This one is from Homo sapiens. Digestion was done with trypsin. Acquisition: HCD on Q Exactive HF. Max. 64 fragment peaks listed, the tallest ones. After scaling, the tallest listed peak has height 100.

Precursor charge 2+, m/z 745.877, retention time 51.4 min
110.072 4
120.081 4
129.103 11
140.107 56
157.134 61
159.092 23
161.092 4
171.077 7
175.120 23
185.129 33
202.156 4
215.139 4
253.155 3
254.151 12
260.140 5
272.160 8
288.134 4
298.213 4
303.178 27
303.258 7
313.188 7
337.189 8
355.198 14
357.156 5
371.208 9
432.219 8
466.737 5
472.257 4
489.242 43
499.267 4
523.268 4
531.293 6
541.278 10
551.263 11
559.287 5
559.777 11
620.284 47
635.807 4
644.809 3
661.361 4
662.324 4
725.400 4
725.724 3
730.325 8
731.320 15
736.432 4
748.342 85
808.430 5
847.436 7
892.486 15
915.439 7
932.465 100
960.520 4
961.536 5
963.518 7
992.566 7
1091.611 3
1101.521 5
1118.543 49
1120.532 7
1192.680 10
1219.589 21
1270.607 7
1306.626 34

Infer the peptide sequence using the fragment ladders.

From precursor m/z 745.877 and charge 2+, the neutral mass comes to 1489.739 Da.

y series, C-terminal end first, starting from the mass of water plus a proton (19.018):
y1 175.120: +156.102 = R
y2 303.178: +128.058 = Q
y3 432.219: +129.041 = E
y4 489.242: +57.023 = G
y5 620.284: +131.042 = M
y6 748.342: +128.058 = Q
y ion 932.465: +184.123 = a mass that would fit A + L/I
y ion 1118.543: +186.078 = W
y ion 1219.589: +101.046 = T
y ion 1306.626: +87.037 = S
Subtract the last y ion from the whole peptide (MH+): 184.12 = a mass that would fit A + L/I

b series, N-terminal residue first, counted from a proton (1.007):
b2 185.129: +184.122 = a mass that would fit A + L/I
b3 272.160: +87.031 = S
b5 559.287: +287.127 = a mass that would fit M + R, or T + W

From these steps alone: (184.122 Da)STW(184.123 Da)QMGEQR.

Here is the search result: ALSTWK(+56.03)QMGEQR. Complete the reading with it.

The gap of 184.122 is AL, calculated 184.121.
The gap of 184.123 is K(+56.03), calculated 184.121.
The peptide's calculated mass is 1489.735 Da.

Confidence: 90%
Explained peaks: a2+ = 157.134; W immonium = 159.092; y1+ = 175.120; b2+ = 185.129; b3-H2O+ = 254.151; internal-TW-CO = 260.140; b3+ = 272.160; internal-TW = 288.134; y2+ = 303.178; internal-K(+56.03)Q = 313.188; b4-H2O+ = 355.198; internal-WK(+56.03) = 371.208; y3+ = 432.219; y7++ = 466.737; internal-TWK(+56.03) = 472.257; y4+ = 489.242; internal-WK(+56.03)Q = 499.267; a5+ = 531.293; b5-H2O+ = 541.278; y8-NH3++ = 551.263; b5+ = 559.287; y8++ = 559.777; y5+ = 620.284; y10-H2O++ = 644.809; b6-H2O+ = 725.400; y6-H2O+ = 730.325; y6-NH3+ = 731.320; y6+ = 748.342; y7-NH3+ = 915.439; y7+ = 932.465; y8-NH3+ = 1101.521; y8+ = 1118.543; y9+ = 1219.589; y10+ = 1306.626